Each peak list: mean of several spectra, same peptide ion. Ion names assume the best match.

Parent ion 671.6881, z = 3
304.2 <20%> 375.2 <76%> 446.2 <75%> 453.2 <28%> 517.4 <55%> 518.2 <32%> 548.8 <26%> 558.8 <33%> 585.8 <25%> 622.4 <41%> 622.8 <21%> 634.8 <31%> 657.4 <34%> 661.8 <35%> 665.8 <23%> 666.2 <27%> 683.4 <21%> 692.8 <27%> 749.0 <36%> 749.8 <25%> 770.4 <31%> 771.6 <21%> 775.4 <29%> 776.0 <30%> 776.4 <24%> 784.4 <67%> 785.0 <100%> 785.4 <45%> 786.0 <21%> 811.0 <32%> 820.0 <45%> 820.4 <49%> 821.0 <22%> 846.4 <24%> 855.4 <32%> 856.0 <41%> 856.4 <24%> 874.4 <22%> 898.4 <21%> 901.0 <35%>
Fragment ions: y2 (304.2), y3 (375.2), y4 (446.2), y5 (517.4), y11^2 (622.4), b11^2 (634.8), b6 (657.4), parent-H2O^3 (665.8), b12-H2O^2 (683.4), b12^2 (692.8), b13^2 (749.0), b7 (770.4), b14-H2O^2 (775.4), b14^2 (784.4), b15-H2O^2 (811.0), b15^2 (820.4), b16-H2O^2 (846.4), b16^2 (855.4), y8 (874.4), b8 (898.4)
Proposed sequence: TLEAELLQLQEDLAAAER
Posterior probability: 90%
Mods: none; Chemical formula: C86H145N23O32; Theoretical neutral mass: 2012.0426 Da

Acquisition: Taxon: Danio rerio. Peptide fragmentation: CID. Fragments were measured at unit resolution, so match them within 0.5 m/z.